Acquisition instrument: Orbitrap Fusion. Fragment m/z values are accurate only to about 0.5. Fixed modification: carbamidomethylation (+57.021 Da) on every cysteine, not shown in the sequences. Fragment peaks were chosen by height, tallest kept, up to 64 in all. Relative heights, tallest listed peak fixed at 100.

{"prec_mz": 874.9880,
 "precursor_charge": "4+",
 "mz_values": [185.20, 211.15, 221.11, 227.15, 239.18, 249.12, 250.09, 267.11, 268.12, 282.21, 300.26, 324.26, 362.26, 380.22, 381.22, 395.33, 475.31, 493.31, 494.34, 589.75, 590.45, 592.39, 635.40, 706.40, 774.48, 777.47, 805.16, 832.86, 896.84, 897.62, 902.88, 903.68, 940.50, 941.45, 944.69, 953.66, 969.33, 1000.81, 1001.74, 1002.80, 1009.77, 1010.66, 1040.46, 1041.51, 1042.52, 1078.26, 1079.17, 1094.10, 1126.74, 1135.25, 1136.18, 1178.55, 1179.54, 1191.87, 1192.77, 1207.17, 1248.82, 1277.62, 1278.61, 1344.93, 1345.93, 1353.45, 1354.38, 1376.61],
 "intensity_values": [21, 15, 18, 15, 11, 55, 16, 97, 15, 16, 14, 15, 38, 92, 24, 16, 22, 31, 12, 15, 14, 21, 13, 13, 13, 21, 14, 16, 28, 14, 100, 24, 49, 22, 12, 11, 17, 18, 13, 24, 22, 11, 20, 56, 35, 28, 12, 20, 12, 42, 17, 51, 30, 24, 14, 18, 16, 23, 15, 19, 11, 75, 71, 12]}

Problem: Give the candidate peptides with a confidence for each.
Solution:
- EHLLVSIPLLINHLQAESIVVHTYAAHALER[+10.0083] | near certain

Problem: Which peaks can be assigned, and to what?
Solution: y1 at 185.20, y5 at 635.40, y6 at 706.40, y7 at 777.47, y8 at 940.50, y9 at 1041.51, y10 at 1178.55, y11 at 1277.62, y12 at 1376.61, y18²⁺ at 1009.77, y19²⁺ at 1078.26, y20²⁺ at 1135.25, y21²⁺ at 1191.87, y24²⁺ at 1353.45, y24³⁺ at 902.88, y26³⁺ at 969.33, b2 at 267.11, b3 at 380.22, b4 at 493.31, b5 at 592.39, b2-H2O at 249.12, b3-H2O at 362.26, b4-H2O at 475.31, b7-H2O at 774.48, a2 at 239.18, b16²⁺ or y24-H2O³⁺ at 896.84, b3+i at 381.22, b4+i at 494.34, y8+i at 941.45, y9+i at 1042.52, y10+i at 1179.54, y11+i at 1278.61

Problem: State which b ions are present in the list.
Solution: b2, b3, b4 and b5.

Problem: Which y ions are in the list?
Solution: y1, y5, y6, y7, y8, y9, y10, y11, y12, y18, y19, y20, y21, y24 and y26.